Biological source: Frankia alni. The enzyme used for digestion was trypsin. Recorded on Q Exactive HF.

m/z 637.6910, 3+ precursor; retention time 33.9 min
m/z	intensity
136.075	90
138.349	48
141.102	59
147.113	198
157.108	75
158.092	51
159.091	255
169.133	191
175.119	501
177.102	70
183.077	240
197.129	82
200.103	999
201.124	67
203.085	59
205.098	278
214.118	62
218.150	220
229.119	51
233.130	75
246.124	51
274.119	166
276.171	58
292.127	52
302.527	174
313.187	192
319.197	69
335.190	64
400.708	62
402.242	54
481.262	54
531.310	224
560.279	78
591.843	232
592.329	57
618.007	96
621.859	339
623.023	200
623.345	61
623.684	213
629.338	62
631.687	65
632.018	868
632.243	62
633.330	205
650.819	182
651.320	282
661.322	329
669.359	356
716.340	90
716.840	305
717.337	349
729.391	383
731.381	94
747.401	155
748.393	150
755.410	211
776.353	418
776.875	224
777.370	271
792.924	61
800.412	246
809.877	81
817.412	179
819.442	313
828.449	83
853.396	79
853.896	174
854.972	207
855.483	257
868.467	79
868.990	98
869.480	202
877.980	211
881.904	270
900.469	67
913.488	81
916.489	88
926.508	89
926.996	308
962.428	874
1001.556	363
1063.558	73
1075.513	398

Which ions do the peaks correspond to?
175.119: y1
402.242: y3
729.391: y6
621.859: y10²⁺
792.924: y13²⁺
828.449: y14²⁺
877.980: y15²⁺
669.359: b6
335.190: b6²⁺
800.412: b7
400.708: b7²⁺
913.488: b8
591.843: b10²⁺
755.410: b13²⁺
819.442: b14²⁺
868.990: b15²⁺
157.108: y1-H2O
158.092: y1-NH3
868.467: y7-NH3
869.480: y15-NH3²⁺
631.687: prec-H2O³⁺
632.018: prec-NH3³⁺

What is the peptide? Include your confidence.
RVAVNEMLIRPTEQVR - very high